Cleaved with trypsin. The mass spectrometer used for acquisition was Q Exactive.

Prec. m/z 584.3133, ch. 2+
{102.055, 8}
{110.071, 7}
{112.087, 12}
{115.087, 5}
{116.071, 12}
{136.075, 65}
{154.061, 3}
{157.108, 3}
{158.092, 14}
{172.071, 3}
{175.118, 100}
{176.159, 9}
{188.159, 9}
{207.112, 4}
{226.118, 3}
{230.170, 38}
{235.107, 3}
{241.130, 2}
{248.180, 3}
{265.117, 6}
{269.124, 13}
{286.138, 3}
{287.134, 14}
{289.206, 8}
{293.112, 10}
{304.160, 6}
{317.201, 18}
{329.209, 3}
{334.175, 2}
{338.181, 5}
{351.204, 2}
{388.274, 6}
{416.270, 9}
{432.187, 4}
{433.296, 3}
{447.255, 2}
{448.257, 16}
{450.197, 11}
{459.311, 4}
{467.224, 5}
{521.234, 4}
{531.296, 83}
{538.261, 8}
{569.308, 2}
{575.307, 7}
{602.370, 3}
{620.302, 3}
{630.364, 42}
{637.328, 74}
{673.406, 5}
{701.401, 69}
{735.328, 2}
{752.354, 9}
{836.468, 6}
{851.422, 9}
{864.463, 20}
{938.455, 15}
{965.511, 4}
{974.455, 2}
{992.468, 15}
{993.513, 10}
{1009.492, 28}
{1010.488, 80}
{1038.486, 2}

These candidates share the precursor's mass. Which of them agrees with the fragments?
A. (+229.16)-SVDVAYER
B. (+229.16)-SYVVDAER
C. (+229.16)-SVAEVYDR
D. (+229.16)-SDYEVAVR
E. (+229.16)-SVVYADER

Best fit: A
b and y ions that find a matching peak: 14 for A, 6 for B, 6 for C, 4 for D and 8 for E.

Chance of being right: 99%
Explained peaks:
- 102.055: imm E
- 112.087: imm R-NH3
- 136.075: imm Y
- 157.108: y1-H2O+
- 158.092: y1-NH3+
- 175.118: y1+
- 207.112: AY-CO internal
- 230.170: whole tag
- 235.107: AY internal
- 265.117: YE-CO internal
- 286.138: DVA internal
- 287.134: y2-NH3+
- 289.206: a1+
- 293.112: YE internal
- 304.160: y2+
- 317.201: b1+
- 334.175: VAY internal
- 388.274: a2+
- 416.270: b2+
- 450.197: y3-NH3+
- 467.224: y3+
- 521.234: y4-NH3+
- 531.296: b3+
- 538.261: y4+
- 575.307: p-H2O++
- 602.370: a4+
- 620.302: y5-NH3+
- 630.364: b4+
- 637.328: y5+
- 673.406: a5+
- 701.401: b5+
- 735.328: y6-NH3+
- 752.354: y6+
- 836.468: a6+
- 851.422: y7+
- 864.463: b6+
- 965.511: a7+
- 993.513: b7+